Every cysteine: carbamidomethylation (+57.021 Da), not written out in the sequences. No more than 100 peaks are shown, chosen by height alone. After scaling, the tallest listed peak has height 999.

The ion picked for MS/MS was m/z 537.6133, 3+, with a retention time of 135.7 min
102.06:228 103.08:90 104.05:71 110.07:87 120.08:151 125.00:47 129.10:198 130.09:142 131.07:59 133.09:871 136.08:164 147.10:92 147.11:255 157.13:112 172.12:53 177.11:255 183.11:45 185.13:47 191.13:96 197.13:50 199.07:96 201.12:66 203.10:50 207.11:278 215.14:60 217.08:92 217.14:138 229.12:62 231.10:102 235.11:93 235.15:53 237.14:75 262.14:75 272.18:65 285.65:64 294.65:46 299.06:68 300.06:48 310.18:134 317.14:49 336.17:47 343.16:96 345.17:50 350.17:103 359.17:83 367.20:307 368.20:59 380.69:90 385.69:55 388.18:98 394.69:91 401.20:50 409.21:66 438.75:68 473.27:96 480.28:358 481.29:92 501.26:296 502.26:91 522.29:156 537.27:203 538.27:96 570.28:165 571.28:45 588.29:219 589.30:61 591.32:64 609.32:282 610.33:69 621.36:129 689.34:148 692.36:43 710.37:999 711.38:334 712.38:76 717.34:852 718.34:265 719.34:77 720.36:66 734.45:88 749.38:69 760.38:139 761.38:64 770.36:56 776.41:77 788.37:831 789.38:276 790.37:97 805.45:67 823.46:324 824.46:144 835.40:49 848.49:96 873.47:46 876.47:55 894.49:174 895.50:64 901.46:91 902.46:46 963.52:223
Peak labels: 147.11 y1 | 310.18 y2 | 367.20 y3 | 480.28 y4 | 609.32 y5 | 710.37 y6 | 823.46 y7 | 894.49 y8 | 317.14 b2 | 388.18 b3 | 501.26 b4 | 588.29 b5 | 294.65 b5++ | 717.34 b6 | 359.17 b6++ | 788.37 b7 | 394.69 b7++ | 901.46 b8 | 129.10 y1-H2O | 130.09 y1-NH3 | 591.32 y5-H2O | 692.36 y6-H2O | 805.45 y7-H2O | 438.75 y8-H2O++ | 570.28 b5-H2O | 285.65 b5-H2O++ | 770.36 b7-H2O | 385.69 b7-H2O++ | 473.27 a4 | 689.34 a6 | 760.38 a7 | 873.47 a8 | 157.13 AL-CO internal | 183.11 LS-H2O internal | 185.13 AL internal | 197.13 LT-H2O internal | 199.07 SE-H2O internal | 201.12 LS internal | 203.10 TE-CO internal | 215.14 LT internal | 217.08 SE internal | 231.10 TE internal | 401.20 ALSE internal | 102.06 imm(E) | 136.08 imm(Y) | 368.20 y3 iso1 | 481.29 y4 iso1 | 502.26 b4 iso1 | 571.28 b5-H2O iso1 | 589.30 b5 iso1 | 610.33 y5 iso1 | 711.38 y6 iso1 | 712.38 y6 iso2 | 718.34 b6 iso1 | 719.34 b6 iso2 | 761.38 a7 iso1 | 789.38 b7 iso1 | 790.37 b7 iso2 | 824.46 y7 iso1 | 895.50 y8 iso1 | 902.46 b8 iso1
Plausible peptides:
#1 CRALSEALTELGYK: near certain
Chemical formula: C69H115N19O23S
Precursor mass error: +2.9 ppm
Intensity explained: 68%
Source protein: Serine hydroxymethyltransferase, cytosolic (SHMT1, P34896)
Measured neutral mass: 1609.818 Da
Order taken from the database: C1-R2

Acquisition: Sample origin: Homo sapiens. The sample: method: Q Exactive, LC-MS/MS. Precursors were fragmented using HCD.